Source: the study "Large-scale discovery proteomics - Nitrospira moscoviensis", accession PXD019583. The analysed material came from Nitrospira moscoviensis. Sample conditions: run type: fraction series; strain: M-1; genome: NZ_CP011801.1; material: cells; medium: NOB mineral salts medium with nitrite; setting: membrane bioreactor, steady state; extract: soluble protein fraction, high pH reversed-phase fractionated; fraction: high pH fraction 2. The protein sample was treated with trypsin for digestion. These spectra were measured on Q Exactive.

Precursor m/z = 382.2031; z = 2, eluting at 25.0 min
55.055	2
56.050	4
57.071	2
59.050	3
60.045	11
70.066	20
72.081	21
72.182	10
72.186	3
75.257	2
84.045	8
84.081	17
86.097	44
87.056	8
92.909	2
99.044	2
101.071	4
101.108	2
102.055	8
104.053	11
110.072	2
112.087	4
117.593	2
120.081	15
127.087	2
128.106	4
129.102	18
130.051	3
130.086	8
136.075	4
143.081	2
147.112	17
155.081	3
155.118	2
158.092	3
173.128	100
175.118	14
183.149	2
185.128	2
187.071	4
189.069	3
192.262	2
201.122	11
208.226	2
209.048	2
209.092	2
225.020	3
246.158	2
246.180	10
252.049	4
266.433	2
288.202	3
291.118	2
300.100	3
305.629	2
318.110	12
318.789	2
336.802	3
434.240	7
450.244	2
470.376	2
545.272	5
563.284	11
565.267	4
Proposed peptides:
#1 SLEGMVK (0.90)
Molecular formula: C32H58N8O11S; Precursor mass error: -3.8 ppm; Explained intensity: 66%; Cleavages seen: 4 of 6; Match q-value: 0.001; Protein match: Acetoacetate metabolism regulatory protein AtoC (atoC, A0A0K2GEA7); Position in protein: 289-295; Observed mass: 762.392 Da; Stretches of unproven order: S1-L2, G4-M5
Identified fragments: 60.045 = a1, 72.081 = immonium V, 84.045 = immonium E-18, 84.081 = immonium K-17, 86.097 = immonium L/I, 101.108 = immonium K, 102.055 = immonium E, 104.053 = immonium M, 129.102 = y1-18, 130.086 = y1-17, 147.112 = y1, 173.128 = a2, 187.071 = internal EG, 189.069 = internal GM, 201.122 = b2, 246.180 = y2, 300.100 = internal EGM-18, 318.110 = internal EGM, 434.240 = y4, 545.272 = y5-18, 563.284 = y5